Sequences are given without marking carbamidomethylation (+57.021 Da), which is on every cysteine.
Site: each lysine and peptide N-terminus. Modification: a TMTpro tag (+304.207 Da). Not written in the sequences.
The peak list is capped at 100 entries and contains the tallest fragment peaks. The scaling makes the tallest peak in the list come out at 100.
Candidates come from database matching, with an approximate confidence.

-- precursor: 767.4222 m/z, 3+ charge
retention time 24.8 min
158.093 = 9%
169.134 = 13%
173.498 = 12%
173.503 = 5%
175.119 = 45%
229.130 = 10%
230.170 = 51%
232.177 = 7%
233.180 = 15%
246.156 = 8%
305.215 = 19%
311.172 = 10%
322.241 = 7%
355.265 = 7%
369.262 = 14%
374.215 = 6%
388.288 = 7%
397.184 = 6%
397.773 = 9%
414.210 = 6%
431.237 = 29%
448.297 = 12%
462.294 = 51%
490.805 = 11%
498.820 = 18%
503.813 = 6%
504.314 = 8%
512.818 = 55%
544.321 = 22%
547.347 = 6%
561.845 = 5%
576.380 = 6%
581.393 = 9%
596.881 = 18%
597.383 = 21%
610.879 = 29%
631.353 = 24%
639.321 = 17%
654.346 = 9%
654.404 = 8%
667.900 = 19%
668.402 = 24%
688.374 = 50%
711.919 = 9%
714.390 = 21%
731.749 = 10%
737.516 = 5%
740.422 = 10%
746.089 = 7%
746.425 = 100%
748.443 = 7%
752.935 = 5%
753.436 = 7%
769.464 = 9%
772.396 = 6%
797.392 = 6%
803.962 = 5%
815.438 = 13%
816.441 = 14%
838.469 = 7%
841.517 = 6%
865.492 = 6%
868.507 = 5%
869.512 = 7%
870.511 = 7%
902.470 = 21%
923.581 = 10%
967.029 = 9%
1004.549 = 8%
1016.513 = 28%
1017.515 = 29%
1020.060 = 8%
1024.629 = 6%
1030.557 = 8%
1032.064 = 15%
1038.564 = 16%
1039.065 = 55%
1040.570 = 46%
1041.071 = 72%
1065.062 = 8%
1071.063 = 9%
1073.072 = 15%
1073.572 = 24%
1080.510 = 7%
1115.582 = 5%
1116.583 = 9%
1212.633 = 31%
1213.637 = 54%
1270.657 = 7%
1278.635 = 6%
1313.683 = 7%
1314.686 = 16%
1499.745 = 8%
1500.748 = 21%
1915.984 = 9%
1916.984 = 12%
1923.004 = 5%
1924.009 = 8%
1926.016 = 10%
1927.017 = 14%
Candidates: {"KGETPVNSTM(ox)SIGQAR": "confident"}
Chemical formula: C84[13C]14H168N24[15N]4O32S
Calculated mass: 2299.2451 Da
Share of listed intensity explained: 38%
Protein's organism: Rattus norvegicus
Peak labels:
  512.818 b4^2
  462.294 b3^2
  175.119 y1
  1212.633 y12-CH4SO
  431.237 y4
  610.879 b6^2
  1017.515 y10-CH4SO iso1
  1016.513 y10-CH4SO
  631.353 y6
  668.402 b7^2 iso1
  544.321 y5
  714.390 y7-CH4SO
  902.470 y9-CH4SO
  305.215 tag ion
  667.900 b7^2
  369.262 b1^2
  816.441 y8-CH4SO iso1
  815.438 y8-CH4SO
  229.130 y2-NH3
  923.581 b3
  311.172 internal PVN
  397.773 b2^2
  158.093 y1-NH3
  1499.745 y15-CH4SO
  246.156 y2
  746.089 prec-CH4SO^3
  753.436 b9-H2O^2 iso1
  1080.510 y10
  1313.683 y13-CH4SO
  374.215 y3
  503.813 b4-H2O^2
  414.210 y4-NH3
  1024.629 b4
  1115.582 y11-CH4SO
  752.935 b9-H2O^2
  737.516 b1

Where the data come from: Material from Rattus norvegicus was analysed. Sample conditions: material: whole brain. The proteins underwent trypsin digestion. MS2 spectra: HCD, acquired on Orbitrap Fusion.